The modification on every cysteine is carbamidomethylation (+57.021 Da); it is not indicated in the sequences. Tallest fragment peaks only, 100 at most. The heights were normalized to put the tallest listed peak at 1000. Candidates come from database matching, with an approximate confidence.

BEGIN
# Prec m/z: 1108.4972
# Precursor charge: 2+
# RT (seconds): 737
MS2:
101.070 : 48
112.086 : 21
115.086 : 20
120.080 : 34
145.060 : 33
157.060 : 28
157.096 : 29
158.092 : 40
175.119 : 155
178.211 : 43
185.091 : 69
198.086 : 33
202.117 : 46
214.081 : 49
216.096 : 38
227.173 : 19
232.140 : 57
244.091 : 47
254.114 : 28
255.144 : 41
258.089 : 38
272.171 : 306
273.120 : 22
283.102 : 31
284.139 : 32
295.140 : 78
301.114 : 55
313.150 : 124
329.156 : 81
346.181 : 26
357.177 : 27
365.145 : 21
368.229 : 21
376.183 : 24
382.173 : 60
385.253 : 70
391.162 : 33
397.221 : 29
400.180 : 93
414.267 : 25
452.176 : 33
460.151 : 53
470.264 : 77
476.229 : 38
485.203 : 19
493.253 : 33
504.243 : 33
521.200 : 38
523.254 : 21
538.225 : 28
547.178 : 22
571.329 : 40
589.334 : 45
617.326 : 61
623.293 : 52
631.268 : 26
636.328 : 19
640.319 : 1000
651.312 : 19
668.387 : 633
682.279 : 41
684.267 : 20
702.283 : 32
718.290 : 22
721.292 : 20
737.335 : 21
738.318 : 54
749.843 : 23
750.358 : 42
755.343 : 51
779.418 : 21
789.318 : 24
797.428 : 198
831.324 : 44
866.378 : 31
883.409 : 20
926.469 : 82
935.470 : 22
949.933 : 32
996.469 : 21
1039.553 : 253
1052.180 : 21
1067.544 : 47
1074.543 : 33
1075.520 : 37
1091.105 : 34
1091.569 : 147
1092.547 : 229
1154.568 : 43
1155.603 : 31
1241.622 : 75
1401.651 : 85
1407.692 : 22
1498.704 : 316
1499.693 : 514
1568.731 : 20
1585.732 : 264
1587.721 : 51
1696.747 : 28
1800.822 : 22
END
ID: SGSSPSQSPCSDLEEPWLPR
Conf.: near certain, 99%
Modifications: only the fixed ones; Error: -2.4 ppm; Matched intensity: 45%; Bonds covered: 15 of 19; Observed mass: 2214.980 Da
Peaks accounted for:
  101.070 Imm-Q
  112.086 Imm-R-17
  145.060 b2
  158.092 y1-17
  175.119 y1
  214.081 b3-18
  255.144 y2-17
  272.171 y2
  295.140 int PSQ-18
  301.114 b4-18
  313.150 int PSQ
  368.229 y3-17
  385.253 y3
  397.221 int PWL
  400.180 int SPSQ
  460.151 int PCSD
  485.203 b6-18
  571.329 y4
  631.268 b7
  668.387 y5
  718.290 b8
  749.843 y12^2+
  779.418 y6-18
  797.428 y6
  926.469 y7
  1039.553 y8
  1154.568 y9
  1241.622 y10
  1401.651 y11
  1498.704 y12
  1568.731 y13-17
  1585.732 y13
  1696.747 y14-17
  1800.822 y15

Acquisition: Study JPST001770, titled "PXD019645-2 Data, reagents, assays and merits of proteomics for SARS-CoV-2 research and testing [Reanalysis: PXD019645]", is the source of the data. The digestion used trypsin. Analysis was carried out on Orbitrap Fusion Lumos.